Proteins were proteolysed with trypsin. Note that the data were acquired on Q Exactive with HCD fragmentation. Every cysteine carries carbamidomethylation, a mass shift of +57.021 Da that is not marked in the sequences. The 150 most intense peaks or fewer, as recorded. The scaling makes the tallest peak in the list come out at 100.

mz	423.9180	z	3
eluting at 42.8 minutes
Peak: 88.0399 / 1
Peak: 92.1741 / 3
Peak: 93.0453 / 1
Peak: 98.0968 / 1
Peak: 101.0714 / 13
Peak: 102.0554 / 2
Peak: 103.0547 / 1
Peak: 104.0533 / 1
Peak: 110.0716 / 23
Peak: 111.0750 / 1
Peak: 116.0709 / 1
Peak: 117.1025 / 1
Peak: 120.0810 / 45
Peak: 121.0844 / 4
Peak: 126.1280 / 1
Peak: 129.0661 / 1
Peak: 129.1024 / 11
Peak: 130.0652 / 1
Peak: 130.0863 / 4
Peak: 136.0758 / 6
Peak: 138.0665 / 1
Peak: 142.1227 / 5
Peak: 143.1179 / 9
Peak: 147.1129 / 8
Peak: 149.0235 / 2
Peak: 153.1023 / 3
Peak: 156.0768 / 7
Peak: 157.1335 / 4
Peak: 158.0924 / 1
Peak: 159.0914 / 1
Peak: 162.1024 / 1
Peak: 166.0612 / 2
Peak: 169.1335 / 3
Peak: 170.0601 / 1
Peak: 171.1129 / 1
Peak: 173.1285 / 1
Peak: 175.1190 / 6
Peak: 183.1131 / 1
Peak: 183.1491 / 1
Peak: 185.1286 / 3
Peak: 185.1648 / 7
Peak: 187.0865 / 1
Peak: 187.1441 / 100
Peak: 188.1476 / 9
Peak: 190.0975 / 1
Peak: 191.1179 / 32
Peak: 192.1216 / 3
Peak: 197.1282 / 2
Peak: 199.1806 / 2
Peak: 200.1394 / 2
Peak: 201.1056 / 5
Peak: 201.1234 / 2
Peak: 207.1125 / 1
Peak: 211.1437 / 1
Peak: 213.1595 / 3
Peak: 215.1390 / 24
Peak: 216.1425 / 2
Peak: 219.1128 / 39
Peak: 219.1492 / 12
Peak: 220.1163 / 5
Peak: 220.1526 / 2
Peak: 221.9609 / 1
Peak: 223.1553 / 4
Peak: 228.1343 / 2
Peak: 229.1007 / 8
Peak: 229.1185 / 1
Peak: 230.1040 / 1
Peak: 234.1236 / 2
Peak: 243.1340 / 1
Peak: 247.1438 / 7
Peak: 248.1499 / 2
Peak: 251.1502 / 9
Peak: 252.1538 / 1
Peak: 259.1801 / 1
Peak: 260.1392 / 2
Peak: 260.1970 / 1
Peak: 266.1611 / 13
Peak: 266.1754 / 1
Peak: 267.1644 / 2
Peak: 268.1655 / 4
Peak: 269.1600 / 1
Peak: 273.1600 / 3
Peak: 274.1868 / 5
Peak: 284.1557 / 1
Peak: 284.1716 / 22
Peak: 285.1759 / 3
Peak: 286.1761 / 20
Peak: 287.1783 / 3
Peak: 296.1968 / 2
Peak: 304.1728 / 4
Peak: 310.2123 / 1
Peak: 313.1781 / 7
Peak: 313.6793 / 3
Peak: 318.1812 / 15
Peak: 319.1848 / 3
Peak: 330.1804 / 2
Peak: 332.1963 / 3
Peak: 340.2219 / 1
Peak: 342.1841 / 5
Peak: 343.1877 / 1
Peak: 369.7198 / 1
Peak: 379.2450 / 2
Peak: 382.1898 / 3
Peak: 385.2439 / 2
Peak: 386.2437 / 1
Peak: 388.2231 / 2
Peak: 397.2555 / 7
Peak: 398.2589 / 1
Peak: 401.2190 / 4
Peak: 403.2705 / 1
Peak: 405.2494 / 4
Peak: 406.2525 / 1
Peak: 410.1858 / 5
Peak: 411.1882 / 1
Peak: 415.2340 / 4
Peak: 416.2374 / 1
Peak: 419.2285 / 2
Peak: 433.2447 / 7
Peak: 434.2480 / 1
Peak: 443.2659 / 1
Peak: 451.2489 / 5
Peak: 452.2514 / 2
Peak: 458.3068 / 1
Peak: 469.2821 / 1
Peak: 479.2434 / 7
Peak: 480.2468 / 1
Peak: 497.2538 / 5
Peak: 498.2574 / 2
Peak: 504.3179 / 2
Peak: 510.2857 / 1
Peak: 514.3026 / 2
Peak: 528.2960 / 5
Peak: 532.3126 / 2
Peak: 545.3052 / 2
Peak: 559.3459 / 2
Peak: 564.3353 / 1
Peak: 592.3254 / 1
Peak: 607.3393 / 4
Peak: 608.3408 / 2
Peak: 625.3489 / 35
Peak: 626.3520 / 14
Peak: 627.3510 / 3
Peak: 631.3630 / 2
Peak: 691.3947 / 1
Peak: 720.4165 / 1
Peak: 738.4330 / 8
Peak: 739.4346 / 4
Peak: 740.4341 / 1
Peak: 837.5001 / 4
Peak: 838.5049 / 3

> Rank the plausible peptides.
TLAFVLPMLHK (confidence 0.99)

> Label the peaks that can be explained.
imm(M) 104.0533
imm(H) 110.0716
imm(H) iso1 111.0750
imm(F) 120.0810
imm(F) iso1 121.0844
y1-H2O+ 129.1024
y1-NH3+ 130.0863
y1+ 147.1129
internal LA-CO 157.1335
internal LP-CO 183.1491
internal LA 185.1286
internal VL-CO 185.1648
a2+ 187.1441
a2+ iso1 188.1476
internal AF-CO 191.1179
internal AF-CO iso1 192.1216
b2-H2O+ 197.1282
internal PM-CO 201.1056
internal LP 211.1437
internal VL 213.1595
b2+ 215.1390
b2+ iso1 216.1425
internal AF 219.1128
internal FV-CO 219.1492
internal AF iso1 220.1163
internal FV-CO iso1 220.1526
internal LH-CO 223.1553
internal PM 229.1007
internal PM iso1 230.1040
internal FV 247.1438
internal FV iso1 248.1499
internal LH 251.1502
internal LH iso1 252.1538
y2-H2O+ 266.1611
y2-H2O+ iso1 267.1644
b3-H2O+ 268.1655
y2+ 284.1716
y2+ iso1 285.1759
b3+ 286.1761
b3+ iso1 287.1783
internal VLP 310.2123
y5++ 313.1781
y5++ iso1 313.6793
internal AFV 318.1812
internal AFV iso1 319.1848
internal LAF 332.1963
internal LPM 342.1841
internal LPM iso1 343.1877
y6++ 369.7198
y3-H2O+ 379.2450
internal MLH 382.1898
y3+ 397.2555
y3+ iso1 398.2589
a4+ 405.2494
a4+ iso1 406.2525
b4-H2O+ 415.2340
b4-H2O+ iso1 416.2374
b4+ 433.2447
b4+ iso1 434.2480
internal PMLH 479.2434
internal PMLH iso1 480.2468
a5+ 504.3179
y4-H2O+ 510.2857
b5-H2O+ 514.3026
y4+ 528.2960
b5+ 532.3126
y5+ 625.3489
y5+ iso1 626.3520
y5+ iso2 627.3510
y6+ 738.4330
y6+ iso1 739.4346
y6+ iso2 740.4341
y7+ 837.5001
y7+ iso1 838.5049

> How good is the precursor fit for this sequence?
That is an error of +0.5 ppm, since the calculated m/z is 423.9178.